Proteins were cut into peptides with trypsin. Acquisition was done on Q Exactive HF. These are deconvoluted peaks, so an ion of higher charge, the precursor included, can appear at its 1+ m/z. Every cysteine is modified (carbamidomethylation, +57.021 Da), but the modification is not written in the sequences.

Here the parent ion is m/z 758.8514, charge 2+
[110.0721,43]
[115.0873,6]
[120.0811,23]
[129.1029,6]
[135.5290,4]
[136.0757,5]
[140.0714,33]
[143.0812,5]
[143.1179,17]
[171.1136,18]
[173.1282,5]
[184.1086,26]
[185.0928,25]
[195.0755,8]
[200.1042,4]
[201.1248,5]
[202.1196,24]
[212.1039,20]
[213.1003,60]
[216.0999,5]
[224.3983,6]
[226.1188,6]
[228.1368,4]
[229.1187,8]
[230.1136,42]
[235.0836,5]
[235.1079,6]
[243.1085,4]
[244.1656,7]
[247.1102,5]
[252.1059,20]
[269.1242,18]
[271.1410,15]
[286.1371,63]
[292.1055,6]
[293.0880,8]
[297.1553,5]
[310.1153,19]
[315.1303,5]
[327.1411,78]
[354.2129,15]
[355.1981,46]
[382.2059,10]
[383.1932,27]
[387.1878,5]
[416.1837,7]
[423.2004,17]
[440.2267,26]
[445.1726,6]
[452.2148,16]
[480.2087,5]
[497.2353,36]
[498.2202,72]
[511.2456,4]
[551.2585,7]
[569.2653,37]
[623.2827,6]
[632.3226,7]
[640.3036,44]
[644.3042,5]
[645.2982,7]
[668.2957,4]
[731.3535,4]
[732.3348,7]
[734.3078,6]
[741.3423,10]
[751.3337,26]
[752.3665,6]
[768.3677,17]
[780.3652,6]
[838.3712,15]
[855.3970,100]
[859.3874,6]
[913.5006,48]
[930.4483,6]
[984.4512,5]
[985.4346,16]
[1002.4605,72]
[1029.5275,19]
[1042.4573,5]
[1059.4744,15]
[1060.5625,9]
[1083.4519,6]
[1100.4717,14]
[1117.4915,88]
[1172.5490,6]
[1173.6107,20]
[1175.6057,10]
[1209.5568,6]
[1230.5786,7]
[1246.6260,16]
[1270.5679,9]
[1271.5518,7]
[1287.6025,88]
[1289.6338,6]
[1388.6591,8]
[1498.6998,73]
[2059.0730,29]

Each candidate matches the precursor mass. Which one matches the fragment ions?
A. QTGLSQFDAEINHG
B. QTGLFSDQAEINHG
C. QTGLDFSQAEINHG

Candidate C. The b and y ion matches total 11 for A, 12 for B and 14 for C.

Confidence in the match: very high, 99%
Peak annotations: {"110.0721": "immonium H", "120.0811": "immonium F", "143.1179": "int(GL-CO)", "171.1136": "int(GL)", "200.1042": "int(QA)", "201.1248": "int(LD-CO)", "202.1196": "a2", "212.1039": "b2-H2O", "213.1003": "y2", "216.0999": "int(SQ)", "228.1368": "int(IN)", "229.1187": "int(LD)", "230.1136": "b2", "235.1079": "int(FS)", "269.1242": "b3-H2O", "310.1153": "y3-NH3", "327.1411": "y3", "382.2059": "b4-H2O", "383.1932": "b4-NH3", "387.1878": "int(TGLD)", "423.2004": "y4-NH3", "440.2267": "y4", "497.2353": "b5-H2O", "498.2202": "b5-NH3", "551.2585": "y5-H2O", "569.2653": "y5", "623.2827": "y6-NH3", "640.3036": "y6", "644.3042": "y12++", "645.2982": "b6-NH3", "751.3337": "y7-NH3", "768.3677": "y7", "838.3712": "y8-NH3", "855.3970": "y8", "859.3874": "b8-H2O", "930.4483": "b9-H2O", "984.4512": "y9-H2O", "985.4346": "y9-NH3", "1002.4605": "y9", "1059.4744": "b10-H2O", "1100.4717": "y10-NH3", "1117.4915": "y10", "1172.5490": "b11-H2O", "1230.5786": "y11", "1270.5679": "y12-NH3", "1287.6025": "y12", "1388.6591": "y13"}